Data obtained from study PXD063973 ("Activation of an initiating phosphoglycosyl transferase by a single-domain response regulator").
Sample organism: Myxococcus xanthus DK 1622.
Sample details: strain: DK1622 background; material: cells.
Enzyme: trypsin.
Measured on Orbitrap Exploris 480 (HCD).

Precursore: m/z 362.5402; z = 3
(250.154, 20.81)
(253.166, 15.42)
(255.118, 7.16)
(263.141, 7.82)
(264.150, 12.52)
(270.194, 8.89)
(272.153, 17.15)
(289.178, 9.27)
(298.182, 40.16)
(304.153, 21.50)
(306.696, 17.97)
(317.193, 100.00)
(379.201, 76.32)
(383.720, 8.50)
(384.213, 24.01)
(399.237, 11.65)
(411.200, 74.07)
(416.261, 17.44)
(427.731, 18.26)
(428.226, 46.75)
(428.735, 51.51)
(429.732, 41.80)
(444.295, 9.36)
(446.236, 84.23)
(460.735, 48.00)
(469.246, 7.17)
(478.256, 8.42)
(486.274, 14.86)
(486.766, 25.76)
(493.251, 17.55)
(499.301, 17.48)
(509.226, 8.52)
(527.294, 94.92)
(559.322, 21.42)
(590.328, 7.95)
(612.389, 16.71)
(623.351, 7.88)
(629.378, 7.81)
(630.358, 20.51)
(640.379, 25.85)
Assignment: IREQLEAAR, 99%
PTMs: none
Chemical formula: C45H80N16O15
Theoretical neutral mass: 1084.5989 Da
Backbone bonds with an ion: 6 of 8
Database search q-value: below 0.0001
From protein: Polyketide synthase type I (MXAN_4530, Q1D3S5)
Neutral mass: 1084.599 Da
Stretches of unproven order: A7-R9
Peak annotations:
ion	m/z
b2-NH3+	253.166
b4++	264.150
b2+	270.194
y3+	317.193
b3+	399.237
y4-H2O+	428.226
y4+	446.236
y8-NH3++	478.256
y8++	486.766
a4+	499.301
b4+	527.294
y5+	559.322
b5-NH3+	623.351
b5+	640.379